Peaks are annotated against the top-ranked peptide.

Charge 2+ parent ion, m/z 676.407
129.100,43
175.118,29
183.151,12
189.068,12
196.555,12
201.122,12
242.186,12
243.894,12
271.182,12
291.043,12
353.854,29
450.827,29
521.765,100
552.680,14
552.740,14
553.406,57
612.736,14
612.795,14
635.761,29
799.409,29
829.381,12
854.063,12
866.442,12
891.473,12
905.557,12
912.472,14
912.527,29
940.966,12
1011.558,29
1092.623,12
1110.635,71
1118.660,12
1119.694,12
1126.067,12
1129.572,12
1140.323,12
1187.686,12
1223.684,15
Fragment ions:
242.186,b(2)
553.406,b(5)
799.409,y(7)
905.557,b(8)
912.472,y(8)
1011.558,y(9)
1092.623,y(10)-H2O
1110.635,y(10)
1118.660,b(10)
1187.686,b(11)-H2O
Sequence: KLVVLSQHNVSK
How sure: 0.99
Modified residues: none; Molecular formula: C60H106N18O17; Theoretical neutral mass: 1350.7983 Da; Matched intensity: 32%; Bond coverage: 6 of 11

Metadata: The enzyme used for digestion was trypsin. These spectra were measured on TripleTOF 6600+.